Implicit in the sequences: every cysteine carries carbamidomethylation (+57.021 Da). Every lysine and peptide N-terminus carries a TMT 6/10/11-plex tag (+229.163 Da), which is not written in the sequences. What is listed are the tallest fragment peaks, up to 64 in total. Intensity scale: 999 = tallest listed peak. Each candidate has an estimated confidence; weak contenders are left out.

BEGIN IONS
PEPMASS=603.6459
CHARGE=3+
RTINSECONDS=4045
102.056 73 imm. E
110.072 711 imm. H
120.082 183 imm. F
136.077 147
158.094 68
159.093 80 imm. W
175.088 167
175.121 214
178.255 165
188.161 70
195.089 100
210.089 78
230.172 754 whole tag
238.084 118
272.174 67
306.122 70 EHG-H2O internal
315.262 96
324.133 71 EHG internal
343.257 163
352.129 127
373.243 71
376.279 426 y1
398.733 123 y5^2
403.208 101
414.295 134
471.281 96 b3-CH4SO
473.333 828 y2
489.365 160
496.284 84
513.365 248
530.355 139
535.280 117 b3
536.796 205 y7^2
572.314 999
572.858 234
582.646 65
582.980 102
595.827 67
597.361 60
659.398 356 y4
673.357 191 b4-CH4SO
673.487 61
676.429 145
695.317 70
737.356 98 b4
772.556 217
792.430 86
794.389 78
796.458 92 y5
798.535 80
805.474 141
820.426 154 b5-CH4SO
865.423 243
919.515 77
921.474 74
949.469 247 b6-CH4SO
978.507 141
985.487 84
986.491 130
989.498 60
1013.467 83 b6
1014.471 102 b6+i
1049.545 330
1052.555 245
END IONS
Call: TM(+15.99)GW(+15.99)FEHGEPK (prob. 0.90)
Modified residues: oxidation on M2 and oxidation on W4; Calculated monoisotopic mass: 1807.8969 Da; Share of listed intensity explained: 45%; Bonds covered: 6 of 10; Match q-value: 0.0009; Protein match: Uroporphyrinogen decarboxylase (URO-D) domain-containing protein (Dhaf_0721, B8FVZ9); Species: Desulfitobacterium hafniense; Observed mass: 1807.916 Da

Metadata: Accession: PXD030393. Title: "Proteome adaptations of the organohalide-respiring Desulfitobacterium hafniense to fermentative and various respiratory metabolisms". The sample was prepared from Desulfitobacterium hafniense DCB-2. Sample conditions: strain: DCB-2; material: cells; extract: OFF-Gel peptide fraction; fraction: 05. The enzyme used for digestion was trypsin. MS/MS on Orbitrap Fusion Lumos, fragmentation by HCD.